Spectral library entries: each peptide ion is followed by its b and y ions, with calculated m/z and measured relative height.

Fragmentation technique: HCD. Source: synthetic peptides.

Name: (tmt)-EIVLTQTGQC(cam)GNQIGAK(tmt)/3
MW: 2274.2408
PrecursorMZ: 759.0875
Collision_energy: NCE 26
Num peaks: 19
376.276 15 y1
447.313 8 y2
472.297 4 b2
504.334 100 y3
538.790 4 y8^2
571.365 17 b3
617.418 37 y4
684.449 26 b4
745.477 13 y5
785.497 16 b5
859.520 5 y6
913.556 22 b6
916.541 20 y7
1014.603 21 b7
1071.625 11 b8
1076.572 12 y8
1199.683 26 b9
1261.652 7 y10
1359.714 11 b10

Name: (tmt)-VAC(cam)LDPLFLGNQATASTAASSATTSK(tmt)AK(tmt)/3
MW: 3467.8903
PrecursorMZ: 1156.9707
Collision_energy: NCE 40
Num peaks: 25
329.239 14 b1
376.276 14 y1
400.276 12 b2
447.313 6 y2
547.353 4 y6^2
560.306 20 b3
673.390 11 b4
705.422 4 y10^2
740.940 3 y11^2
788.417 100 b5
804.571 5 y3
885.470 8 b6
891.603 9 y4
992.650 7 y5
998.554 37 b7
1093.698 10 y6
1145.623 29 b8
1164.735 5 y7
1251.767 8 y8
1258.707 11 b9
1315.728 4 b10
1338.799 11 y9
1409.836 7 y10
1429.771 4 b11
1480.874 3 y11

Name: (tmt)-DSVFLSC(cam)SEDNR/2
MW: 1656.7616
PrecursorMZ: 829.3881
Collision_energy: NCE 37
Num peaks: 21
175.119 19 y1
289.162 100 y2
345.197 29 b1
404.189 7 y3
432.229 32 b2
531.298 35 b3
533.231 3 y4
620.263 4 y5
678.366 46 b4
780.294 4 y6
791.450 23 b5
867.326 13 y7
878.482 11 b6
980.410 10 y8
1038.513 3 b7
1125.545 3 b8
1127.479 14 y9
1226.547 6 y10
1254.587 3 b9
1313.579 19 y11
1369.614 9 b10

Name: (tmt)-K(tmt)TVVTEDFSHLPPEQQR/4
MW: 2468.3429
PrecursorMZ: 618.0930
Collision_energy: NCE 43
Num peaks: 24
175.119 28 y1
294.218 6 b1^2
303.178 2 y2
329.169 6 y5^2
344.742 5 b2^2
377.696 7 y6^2
394.276 13 b3^2
431.236 8 y3
443.810 11 b4^2
494.334 10 b5^2
546.283 2 y9^2
558.855 12 b6^2
560.279 4 y4
587.428 5 b1
616.369 100 b7^2
657.331 25 y5
688.476 2 b2
689.903 15 b8^2
733.419 11 b9^2
754.384 45 y6
787.544 3 b3
867.468 4 y7
886.613 4 b4
1231.730 4 b7

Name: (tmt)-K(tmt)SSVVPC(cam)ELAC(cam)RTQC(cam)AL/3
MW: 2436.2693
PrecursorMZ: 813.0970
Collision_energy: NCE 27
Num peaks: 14
381.250 5 b3^2
430.784 33 b4^2
480.318 100 b5^2
608.860 5 b7^2
673.381 14 b8^2
729.923 10 b9^2
739.831 33 y12^2
765.442 10 b10^2
860.561 10 b4
908.408 5 y7
959.629 24 b5
979.445 10 y8
1092.529 5 y9
1478.655 14 y12

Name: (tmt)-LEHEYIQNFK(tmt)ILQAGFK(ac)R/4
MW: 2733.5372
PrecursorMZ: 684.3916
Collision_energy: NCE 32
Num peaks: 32
175.119 3 y1
305.182 28 b3^2
343.254 3 b1
369.703 98 b4^2
451.234 100 b5^2
472.297 12 b2
507.777 27 b6^2
549.314 9 y4
571.806 21 b7^2
587.663 23 b10^3
609.356 18 b3
620.352 24 y5
625.357 24 b11^3
628.827 14 b8^2
663.052 9 b12^3
666.422 20 y9^2
702.361 5 b9^2
705.738 5 b13^3
738.398 23 b4
739.956 18 y10^2
748.410 32 y6
796.977 40 y11^2
861.007 71 y12^2
861.494 86 y7
901.462 13 b5
917.549 25 y13^2
937.532 3 b11^2
974.578 9 y8
994.074 3 b12^2
999.080 19 y14^2
1014.546 6 b6
1063.602 3 y15^2

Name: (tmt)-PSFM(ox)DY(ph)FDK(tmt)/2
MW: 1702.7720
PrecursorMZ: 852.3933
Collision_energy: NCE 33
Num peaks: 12
376.276 100 y1
414.255 17 b2
491.303 6 y2
561.323 15 b3
572.235 1 y6^2
638.371 6 y3
708.359 5 b4
823.386 13 b5
881.401 23 y4
996.428 6 y5
1143.463 3 y6
1328.511 12 b8

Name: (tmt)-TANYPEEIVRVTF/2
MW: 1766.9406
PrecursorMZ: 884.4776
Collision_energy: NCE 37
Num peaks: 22
166.086 7 y1
267.134 9 y2
331.218 63 b1
402.255 39 b2
516.298 90 b3
522.303 11 y4
621.372 5 y5
679.361 100 b4
701.880 46 b10^2
734.456 35 y6
751.414 9 b11^2
801.938 20 b12^2
863.499 29 y7
905.457 27 b6
992.541 7 y8
1034.499 71 b7
1089.594 90 y9
1147.583 31 b8
1246.652 12 b9
1252.657 25 y10
1366.700 27 y11
1437.737 32 y12

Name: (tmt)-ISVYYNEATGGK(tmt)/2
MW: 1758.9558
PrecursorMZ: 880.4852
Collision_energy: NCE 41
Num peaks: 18
343.254 55 b1
376.276 25 y1
430.286 100 b2
433.297 17 y2
490.319 33 y3
529.355 51 b3
591.366 26 y4
662.403 20 y5
692.418 37 b4
791.446 9 y6
855.481 12 b5
905.489 11 y7
969.524 10 b6
1068.552 8 y8
1098.567 9 b7
1169.604 4 b8
1231.616 4 y9
1417.716 3 y11

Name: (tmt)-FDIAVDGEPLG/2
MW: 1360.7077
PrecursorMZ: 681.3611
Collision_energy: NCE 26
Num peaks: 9
189.123 2 y2
286.176 54 y3
492.266 2 b2
605.350 4 b3
676.387 12 b4
775.455 15 b5
890.482 13 b6
947.504 8 b7
1076.546 100 b8

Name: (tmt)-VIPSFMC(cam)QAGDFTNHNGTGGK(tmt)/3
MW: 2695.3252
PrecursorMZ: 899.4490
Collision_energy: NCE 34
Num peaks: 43
329.239 68 b1
376.276 8 y1
433.297 9 y2
442.323 100 b2
450.248 28 y7^2
490.319 29 y3
507.270 11 y8^2
539.375 1 b3
557.794 7 y9^2
591.366 14 y4
626.407 11 b4
631.328 22 y10^2
648.388 56 y5
688.841 4 y11^2
717.352 10 y12^2
752.871 6 y13^2
762.431 57 y6
773.476 26 b5
896.915 6 y15^2
904.516 26 b6
962.436 4 y16^2
967.958 7 b15^2
1013.533 11 y8
1024.980 7 b16^2
1035.970 2 y17^2
1053.490 3 b17^2
1064.547 10 b7
1079.486 3 y18^2
1104.014 1 b18^2
1114.580 7 y9
1128.012 23 y19^2
1184.554 5 y20^2
1192.606 8 b8
1261.649 8 y10
1263.643 8 b9
1320.664 3 b10
1376.676 2 y11
1433.697 6 y12
1435.691 11 b11
1504.734 3 y13
1582.760 2 b12
1683.807 1 b13
1797.850 2 b14

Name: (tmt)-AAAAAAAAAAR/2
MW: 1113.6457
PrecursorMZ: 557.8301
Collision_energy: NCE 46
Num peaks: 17
175.119 100 y1
246.156 6 y2
301.207 21 b1
317.193 8 y3
372.244 19 b2
388.230 6 y4
443.282 24 b3
459.267 3 y5
514.319 34 b4
585.356 48 b5
601.342 5 y7
656.393 39 b6
672.379 5 y8
727.430 19 b7
743.416 6 y9
798.467 8 b8
814.453 9 y10

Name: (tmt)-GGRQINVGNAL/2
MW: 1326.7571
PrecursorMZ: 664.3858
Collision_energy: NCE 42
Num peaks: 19
132.102 22 y1
203.139 24 y2
287.192 9 b1
371.232 8 b5^2
374.203 1 y4
428.254 65 b6^2
477.788 16 b7^2
500.314 24 b3
506.298 51 b8^2
563.320 100 b9^2
598.839 12 b10^2
628.373 5 b4
700.399 2 y7
741.457 4 b5
855.500 17 b6
954.568 3 b7
984.559 2 y9
1011.590 11 b8
1125.633 9 b9